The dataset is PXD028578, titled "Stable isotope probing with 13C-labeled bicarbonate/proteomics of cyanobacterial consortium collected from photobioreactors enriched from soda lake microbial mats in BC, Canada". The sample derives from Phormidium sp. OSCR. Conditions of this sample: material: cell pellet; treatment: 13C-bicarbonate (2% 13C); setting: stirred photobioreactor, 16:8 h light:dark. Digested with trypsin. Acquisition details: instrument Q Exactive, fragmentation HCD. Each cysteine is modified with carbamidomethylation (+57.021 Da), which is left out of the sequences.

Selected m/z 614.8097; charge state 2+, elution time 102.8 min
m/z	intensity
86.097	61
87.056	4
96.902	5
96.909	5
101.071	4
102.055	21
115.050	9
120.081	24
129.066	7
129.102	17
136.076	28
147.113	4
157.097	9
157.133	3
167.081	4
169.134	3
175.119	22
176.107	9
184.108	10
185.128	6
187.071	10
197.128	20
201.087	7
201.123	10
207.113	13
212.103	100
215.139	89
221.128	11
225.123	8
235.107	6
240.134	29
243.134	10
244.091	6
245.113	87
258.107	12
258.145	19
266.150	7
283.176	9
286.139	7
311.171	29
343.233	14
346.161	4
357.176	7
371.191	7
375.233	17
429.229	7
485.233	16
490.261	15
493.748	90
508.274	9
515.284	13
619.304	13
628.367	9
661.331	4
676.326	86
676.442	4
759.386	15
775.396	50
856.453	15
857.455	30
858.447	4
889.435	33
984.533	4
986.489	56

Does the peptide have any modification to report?
Modifications to report: none.

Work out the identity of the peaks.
{"y1 +R": 175.119, "y3 +SL": 375.233, "y4 +D": 490.261, "y5 +E": 619.304, "y6 +G": 676.326, "y7 +V": 775.396, "y8 +N": 889.435, "y9 +P": 986.489, "y9²⁺": 493.748, "b2 +EI": 243.134, "y9-NH3²⁺": 485.233, "b2-H2O": 225.123, "a1": 102.055, "a2": 215.139, "int. VG-CO": 129.102, "int. VG": 157.097, "int. PN-CO": 184.108, "int. GE": 187.071, "int. SL": 201.123, "int. PN": 212.103, "int. VGE": 286.139, "int. PNV": 311.171, "L/I immonium": 86.097, "N immonium": 87.056}

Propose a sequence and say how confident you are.
EIPNVGEDSLR
Probability correct: 99%

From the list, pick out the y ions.
y1, y3, y4, y5, y6, y7, y8 and y9.

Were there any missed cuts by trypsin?
None present.

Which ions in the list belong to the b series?
b2.